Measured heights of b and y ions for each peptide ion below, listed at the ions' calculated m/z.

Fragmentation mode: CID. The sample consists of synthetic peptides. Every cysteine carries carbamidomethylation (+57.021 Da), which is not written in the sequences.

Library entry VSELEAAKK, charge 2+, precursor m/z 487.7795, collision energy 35
147.113 7 y(1)
187.108 11 b(2)
275.208 9 y(2)
316.150 9 b(3)
330.208 7 y(6)^2
346.245 4 y(3)
394.729 28 y(7)^2
414.727 3 b(8)^2
417.282 23 y(4)
429.234 10 b(4)
438.245 100 y(8)^2
546.325 33 y(5)
558.277 4 b(5)
629.314 4 b(6)
659.409 45 y(6)
700.351 10 b(7)
788.451 43 y(7)
828.446 10 b(8)
875.483 23 y(8)

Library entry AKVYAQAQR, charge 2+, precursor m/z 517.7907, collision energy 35
175.119 4 y(1)
200.139 34 b(2)
299.208 24 b(3)
303.178 5 y(2)
374.215 11 y(3)
418.225 1 y(7)^2
462.271 14 b(4)
482.272 17 y(8)^2
502.273 20 y(4)
533.308 7 b(5)
573.310 34 y(5)
661.367 2 b(6)
732.404 3 b(7)
736.374 98 y(6)
835.442 100 y(7)
860.462 4 b(8)

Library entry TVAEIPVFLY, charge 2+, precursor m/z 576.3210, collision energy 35
182.081 20 y(1)
295.165 15 y(2)
401.203 6 b(4)
442.234 11 y(3)
514.287 70 b(5)
638.355 100 y(5)
710.408 22 b(7)
751.439 13 y(6)
857.477 41 b(8)
951.519 4 y(8)
970.561 63 b(9)

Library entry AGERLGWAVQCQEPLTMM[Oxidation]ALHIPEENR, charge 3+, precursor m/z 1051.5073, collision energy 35
418.204 8 y(3)
447.725 2 y(7)^2
527.294 2 b(5)
547.247 2 y(4)
584.315 4 b(6)
644.300 100 y(5)
678.828 4 b(12)^2
729.347 4 y(12)^2
743.349 4 b(13)^2
757.384 33 y(6)
770.394 8 b(7)
791.875 2 b(14)^2
834.416 19 y(14)^2
841.432 8 b(8)
848.417 4 b(15)^2
894.443 38 y(7)
898.941 4 b(16)^2
940.500 19 b(9)
962.966 4 y(16)^2
964.461 6 b(17)^2
1007.527 17 y(8)
1037.979 10 b(18)^2
1042.982 12 y(17)^2
1068.558 8 b(10)
1073.498 8 b(19)^2
1078.564 8 y(9)
1107.011 2 y(18)^2
1130.040 8 b(20)^2
1156.545 4 y(19)^2
1192.064 4 y(20)^2
1198.569 60 b(21)^2
1225.599 6 y(10)
1228.589 6 b(11)
1255.111 77 b(22)^2
1285.103 2 y(21)^2
1313.614 2 y(22)^2
1356.640 8 y(11)
1370.156 4 y(23)^2
1432.680 13 b(25)^2
1457.688 8 y(12)
1485.690 25 b(13)
1489.702 6 b(26)^2
1667.824 4 y(14)
1695.827 2 b(15)

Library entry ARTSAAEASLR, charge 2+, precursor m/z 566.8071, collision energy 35
175.119 19 y(1)
228.146 16 b(2)
288.203 4 y(2)
329.193 4 b(3)
344.175 3 b(7)^2
375.235 7 y(3)
379.693 4 b(8)^2
416.225 3 b(4)
423.209 6 b(9)^2
446.272 90 y(4)
453.238 6 y(9)^2
479.751 3 b(10)^2
487.262 9 b(5)
531.289 13 y(10)^2
558.299 100 b(6)
575.315 11 y(5)
646.352 33 y(6)
687.342 87 b(7)
717.389 26 y(7)
758.379 21 b(8)
804.421 36 y(8)
845.411 26 b(9)
905.469 77 y(9)
958.495 46 b(10)

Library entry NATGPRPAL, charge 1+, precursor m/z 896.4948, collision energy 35
287.135 2 b(3)
300.192 12 y(3)
344.156 3 b(4)
441.209 3 b(5)
456.293 2 y(4)
553.346 20 y(5)
597.310 100 b(6)
610.367 23 y(6)
694.363 17 b(7)
711.415 14 y(7)
765.400 64 b(8)
782.452 20 y(8)

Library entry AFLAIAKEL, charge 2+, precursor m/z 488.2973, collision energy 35
219.113 52 b(2)
261.145 24 y(2)
287.184 13 y(5)^2
332.197 56 b(3)
358.229 6 b(7)^2
379.245 23 y(7)^2
389.239 36 y(3)
403.234 65 b(4)
422.750 16 b(8)^2
452.779 4 y(8)^2
460.277 99 y(4)
516.318 60 b(5)
573.361 81 y(5)
587.355 52 b(6)
644.398 91 y(6)
715.450 50 b(7)
757.482 66 y(7)
844.493 100 b(8)

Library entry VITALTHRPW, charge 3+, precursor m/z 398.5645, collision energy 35
213.160 7 b(2)
440.743 2 y(7)^2
491.267 100 y(8)^2
547.809 6 y(9)^2